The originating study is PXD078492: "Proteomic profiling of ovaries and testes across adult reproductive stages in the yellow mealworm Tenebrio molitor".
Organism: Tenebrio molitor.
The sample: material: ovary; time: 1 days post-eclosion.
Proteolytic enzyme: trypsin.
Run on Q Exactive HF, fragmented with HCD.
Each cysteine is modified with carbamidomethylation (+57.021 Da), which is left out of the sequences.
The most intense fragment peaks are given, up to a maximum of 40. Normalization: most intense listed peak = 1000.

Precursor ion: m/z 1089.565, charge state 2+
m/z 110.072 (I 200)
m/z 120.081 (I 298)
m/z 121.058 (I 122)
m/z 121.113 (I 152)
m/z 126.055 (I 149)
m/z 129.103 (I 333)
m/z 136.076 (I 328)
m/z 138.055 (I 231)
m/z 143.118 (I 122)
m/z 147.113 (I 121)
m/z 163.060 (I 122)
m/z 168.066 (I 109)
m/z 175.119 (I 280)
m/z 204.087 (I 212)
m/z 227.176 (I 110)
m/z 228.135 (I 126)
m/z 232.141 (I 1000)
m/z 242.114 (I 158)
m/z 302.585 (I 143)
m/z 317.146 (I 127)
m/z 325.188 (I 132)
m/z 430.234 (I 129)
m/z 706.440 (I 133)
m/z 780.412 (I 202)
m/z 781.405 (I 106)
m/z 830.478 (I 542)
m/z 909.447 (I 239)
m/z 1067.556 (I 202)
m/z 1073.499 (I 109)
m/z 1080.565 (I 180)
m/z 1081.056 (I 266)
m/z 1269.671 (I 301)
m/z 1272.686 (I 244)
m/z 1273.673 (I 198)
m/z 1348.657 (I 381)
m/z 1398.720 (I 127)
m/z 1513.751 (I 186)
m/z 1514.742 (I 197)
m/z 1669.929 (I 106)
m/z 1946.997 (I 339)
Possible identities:
1. TFFIRDEPINDSIGLLDGR (prob. 90%)
Molecular formula: C97H152N26O31; Theoretical neutral mass: 2177.1117 Da; Backbone bonds with an ion: 6 of 18; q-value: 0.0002; Measured neutral mass: 2177.115 Da
Peaks accounted for:
mz,ion
232.141,y2+
830.478,y8+
1348.657,b11+
1946.997,b17+
1269.671,y12+
120.081,imm F
175.119,y1+
1081.056,parent-NH3++
909.447,b7+
780.412,b6+
1514.742,y14+ M+1
1513.751,y14+
1080.565,parent-H2O++
325.188,int PIN
1398.720,y13+
228.135,int IN
227.176,int LL